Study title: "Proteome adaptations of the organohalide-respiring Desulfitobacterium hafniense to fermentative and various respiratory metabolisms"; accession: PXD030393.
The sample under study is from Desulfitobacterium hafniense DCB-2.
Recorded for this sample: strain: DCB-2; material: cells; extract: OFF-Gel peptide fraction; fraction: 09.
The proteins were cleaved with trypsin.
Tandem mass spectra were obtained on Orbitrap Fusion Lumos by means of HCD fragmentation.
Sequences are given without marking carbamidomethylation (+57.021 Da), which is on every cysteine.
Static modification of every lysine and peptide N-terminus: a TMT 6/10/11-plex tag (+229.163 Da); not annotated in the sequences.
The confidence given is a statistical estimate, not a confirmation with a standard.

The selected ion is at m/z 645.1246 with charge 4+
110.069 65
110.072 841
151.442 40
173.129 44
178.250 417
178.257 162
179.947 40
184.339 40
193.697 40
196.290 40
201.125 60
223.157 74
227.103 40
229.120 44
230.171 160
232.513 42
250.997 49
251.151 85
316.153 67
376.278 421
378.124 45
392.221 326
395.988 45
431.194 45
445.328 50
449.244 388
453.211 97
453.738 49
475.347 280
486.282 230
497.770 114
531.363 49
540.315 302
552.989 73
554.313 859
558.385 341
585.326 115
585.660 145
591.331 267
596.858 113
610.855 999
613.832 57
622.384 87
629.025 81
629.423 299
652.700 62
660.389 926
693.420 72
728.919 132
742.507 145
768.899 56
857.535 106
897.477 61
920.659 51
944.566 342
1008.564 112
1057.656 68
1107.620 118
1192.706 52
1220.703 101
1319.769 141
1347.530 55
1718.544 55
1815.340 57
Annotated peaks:
y1 +K 376.278
y2 +V 475.347
y3 +M[Oxidation] 622.384
y4 +A 693.420
y7 +SDL 1008.564
b5^2 392.221
b6 +N 897.477
b6^2 449.244
b7^2 +P 497.770
b8 +L 1107.620
b8^2 554.313
b9 +I 1220.703
b9^2 610.855
b10 +V 1319.769
b10^2 660.389
b11^2 +H 728.919
b11^3 486.282
b13^3 +IS 552.989
b14^3 +D 591.331
b15^3 +L 629.025
b16^3 +A 652.700
y3-CH4SO 558.385
y4-CH4SO 629.423
y5-CH4SO 742.507
y6-CH4SO 857.535
y7-CH4SO 944.566
y8-CH4SO 1057.656
a9 1192.706
IS-CO internal 173.129
IS internal 201.125
HI-CO internal 223.157
DL internal 229.120
HI internal 251.151
ISD internal 316.153
HISD internal 453.211
imm H 110.072
intact tag 230.171
Best hit: GRPQDNPLIVHISDLAM[Oxidation]VK
Conf.: 99%
Modifications: oxidation on M17 | Formula: C108[13C]8H195N29[15N]2O32S | Calculated mass: 2576.4514 Da | Precursor error: +6.9 ppm | Cleavages seen: 14 of 18 | Taxon: Desulfitobacterium hafniense | Neutral mass: 2576.469 Da